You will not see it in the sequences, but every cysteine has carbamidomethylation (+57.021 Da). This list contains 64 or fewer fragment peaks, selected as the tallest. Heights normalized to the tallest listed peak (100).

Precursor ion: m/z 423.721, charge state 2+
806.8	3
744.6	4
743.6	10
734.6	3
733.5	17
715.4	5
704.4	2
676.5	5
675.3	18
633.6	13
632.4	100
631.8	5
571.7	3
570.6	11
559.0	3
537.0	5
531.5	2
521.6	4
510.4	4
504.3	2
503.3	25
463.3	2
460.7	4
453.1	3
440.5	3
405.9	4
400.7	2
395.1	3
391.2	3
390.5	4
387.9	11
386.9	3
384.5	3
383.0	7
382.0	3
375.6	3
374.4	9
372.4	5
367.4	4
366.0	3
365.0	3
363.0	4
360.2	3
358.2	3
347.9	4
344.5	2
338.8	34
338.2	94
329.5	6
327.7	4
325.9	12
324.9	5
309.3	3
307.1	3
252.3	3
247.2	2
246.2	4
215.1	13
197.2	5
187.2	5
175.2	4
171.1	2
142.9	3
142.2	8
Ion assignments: y1 at 175.2; a2 at 187.2; b2-H2O at 197.2; b2 at 215.1; y2 at 246.2; y3 at 374.4; y3 isotope at 375.6; y4 at 503.3; y4 isotope at 504.3; y5 at 632.4; y5 isotope at 633.6; y6-H2O at 715.4; y6 at 733.5; y6 isotope at 734.6
Plausible peptides: {"ITEEQAR": "70%", "LTEEQAR": "30%"}
The sequence fits with Ile and with Leu.
Neutral mass: 845.427 Da

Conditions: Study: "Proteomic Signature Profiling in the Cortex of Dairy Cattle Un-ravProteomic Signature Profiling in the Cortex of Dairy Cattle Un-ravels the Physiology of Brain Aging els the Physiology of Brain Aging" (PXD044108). Source species: Bos taurus. Recorded for this sample: material: brain cortex; health: healthy; treatment: aged (16-24 years). Digestion was done with trypsin. Peptides were fragmented with CID and the spectra were recorded on LTQ Orbitrap. Expect fragment mass errors of up to 0.5 m/z.